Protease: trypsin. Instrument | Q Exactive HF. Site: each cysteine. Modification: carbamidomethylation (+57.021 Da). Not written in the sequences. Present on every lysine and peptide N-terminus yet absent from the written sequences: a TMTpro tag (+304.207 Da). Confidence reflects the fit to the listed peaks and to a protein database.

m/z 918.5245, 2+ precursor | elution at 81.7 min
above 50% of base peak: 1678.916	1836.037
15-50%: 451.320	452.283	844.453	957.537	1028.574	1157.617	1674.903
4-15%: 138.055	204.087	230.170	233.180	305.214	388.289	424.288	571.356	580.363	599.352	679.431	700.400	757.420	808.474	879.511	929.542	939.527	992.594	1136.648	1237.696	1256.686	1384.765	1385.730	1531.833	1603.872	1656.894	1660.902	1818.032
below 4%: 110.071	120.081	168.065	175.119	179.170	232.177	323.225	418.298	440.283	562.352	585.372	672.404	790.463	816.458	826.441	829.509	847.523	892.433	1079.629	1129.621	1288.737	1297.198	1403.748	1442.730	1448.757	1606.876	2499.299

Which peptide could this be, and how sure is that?
FFTGSLAEVEK (99%)

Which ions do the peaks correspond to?
120.081 → imm F
305.214 → tag ion
424.288 → a1
451.320 → y1
452.283 → b1
562.352 → y2-H2O
571.356 → a2
580.363 → y2
599.352 → b2
672.404 → a3
679.431 → y3
700.400 → b3
757.420 → b4
790.463 → y4-H2O
808.474 → y4
816.458 → a5
826.441 → b5-H2O
844.453 → b5
879.511 → y5
929.542 → a6
939.527 → b6-H2O
957.537 → b6
992.594 → y6
1028.574 → b7
1079.629 → y7
1129.621 → a8
1136.648 → y8
1157.617 → b8
1237.696 → y9
1256.686 → b9
1384.765 → y10
1385.730 → b10
1836.037 → p

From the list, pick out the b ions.
b1, b2, b3, b4, b5, b6, b7, b8, b9 and b10.

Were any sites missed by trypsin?
None were missed.

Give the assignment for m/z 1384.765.
The ion at m/z 1384.765 is y10, corresponding to the last 10 residues (FTGSLAEVEK), charge 1+.

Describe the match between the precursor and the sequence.
A theoretical m/z of 918.5236 puts the error at +1.0 ppm.